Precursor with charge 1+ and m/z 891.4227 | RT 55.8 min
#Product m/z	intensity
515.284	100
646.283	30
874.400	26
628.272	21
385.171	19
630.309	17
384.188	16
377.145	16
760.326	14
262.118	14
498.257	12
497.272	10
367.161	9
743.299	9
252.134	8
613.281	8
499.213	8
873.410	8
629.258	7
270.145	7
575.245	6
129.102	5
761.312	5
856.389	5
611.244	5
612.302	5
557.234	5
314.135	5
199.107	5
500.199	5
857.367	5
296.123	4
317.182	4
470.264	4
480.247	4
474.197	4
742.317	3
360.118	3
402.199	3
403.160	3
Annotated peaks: y3 +ANL 317.182, y5 +PT 515.284, y6 +D 630.309, b2 +NF 262.118, b3 +D 377.145, b4 +P 474.197, b5 +T 575.245, b6 +A 646.283, b7 +N 760.326, y5-H2O 497.272, y5-NH3 498.257, y6-H2O 612.302, y6-NH3 613.281, b5-H2O 557.234, b6-H2O 628.272, b6-NH3 629.258, b7-H2O 742.317, b7-NH3 743.299, prec-H2O 873.410, prec-NH3 874.400, int PT 199.107, int PTA-H2O 252.134, int PTA 270.145, int DPT-H2O 296.123, int DPT 314.135, int PTAN 384.188, int DPTA 385.171
Peptide call: NFDPTANL
Match confidence: 99%
Alternatives: none found
Modified residues: none; Theoretical neutral mass: 890.4134 Da; Precursor error: +2.3 ppm; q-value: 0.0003; Protein's organism: Homo sapiens

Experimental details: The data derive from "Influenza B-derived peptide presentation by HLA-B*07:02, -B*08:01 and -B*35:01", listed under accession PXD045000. Species sampled: Homo sapiens. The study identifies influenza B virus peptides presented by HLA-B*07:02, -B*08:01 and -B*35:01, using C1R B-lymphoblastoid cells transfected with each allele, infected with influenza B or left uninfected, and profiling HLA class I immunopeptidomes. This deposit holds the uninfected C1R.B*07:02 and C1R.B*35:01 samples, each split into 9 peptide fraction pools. Conditions of this sample: strain: C1R.B*35:01; material: B-lymphoblastoid cells; genotype: transfected with HLA-B*35:01; treatment: uninfected; extract: HLA class I peptides immunopurified with W6/32 antibody; fraction: pool 8. The peptides were analyzed without enzymatic digestion. The spectra were recorded on Q Exactive.